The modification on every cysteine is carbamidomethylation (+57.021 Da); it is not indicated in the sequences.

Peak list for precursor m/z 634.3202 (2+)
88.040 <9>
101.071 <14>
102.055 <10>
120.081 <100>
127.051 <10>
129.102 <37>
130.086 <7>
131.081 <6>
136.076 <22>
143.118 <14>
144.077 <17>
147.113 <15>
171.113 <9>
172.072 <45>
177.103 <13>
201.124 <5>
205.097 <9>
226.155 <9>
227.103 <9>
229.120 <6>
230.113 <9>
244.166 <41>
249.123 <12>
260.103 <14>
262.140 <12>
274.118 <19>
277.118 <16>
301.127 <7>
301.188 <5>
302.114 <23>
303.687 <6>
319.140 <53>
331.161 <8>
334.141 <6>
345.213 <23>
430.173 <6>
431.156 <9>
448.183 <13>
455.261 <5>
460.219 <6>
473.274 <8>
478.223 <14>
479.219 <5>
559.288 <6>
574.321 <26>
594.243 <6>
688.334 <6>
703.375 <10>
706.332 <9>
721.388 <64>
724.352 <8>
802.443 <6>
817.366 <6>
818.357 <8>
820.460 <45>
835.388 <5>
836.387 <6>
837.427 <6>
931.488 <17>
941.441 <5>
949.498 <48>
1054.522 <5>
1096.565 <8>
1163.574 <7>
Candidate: NGFEVFTQTPK [secure]
PTMs: none | Molecular formula: C58H86N14O18 | Calculated monoisotopic mass: 1266.6245 Da | Error: +1.1 ppm | Bond coverage: 9 of 10 | Stretches of unproven order: N1-G2
Fragment assignments: 101.071 = Imm-Q; 102.055 = Imm-E; 120.081 = Imm-F; 129.102 = y1-H2O; 130.086 = y1-NH3; 144.077 = a2; 147.113 = y1; 172.072 = b2; 177.103 = GF-CO internal; 201.124 = EV-CO internal; 205.097 = GF internal; 226.155 = y2-H2O; 229.120 = EV internal; 230.113 = TQ internal; 244.166 = y2; 249.123 = FT internal; 277.118 = FE internal; 301.127 = b3-H2O; 302.114 = b3-NH3; 319.140 = b3; 331.161 = TQT internal; 334.141 = GFE internal; 345.213 = y3; 430.173 = b4-H2O; 431.156 = b4-NH3; 448.183 = b4; 455.261 = y4-H2O; 473.274 = y4; 574.321 = y5; 703.375 = y6-H2O; 721.388 = y6; 802.443 = y7-H2O; 820.460 = y7; 931.488 = y8-H2O; 949.498 = y8; 1096.565 = y9

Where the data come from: The biological material was derived from Streptococcus mutans serotype C. Experimental condition: material: cytoplasmic membrane; medium: Terleckyj defined medium; genotype: wild type. Peptides were produced with trypsin as the protease. The instrument was Q Exactive HF.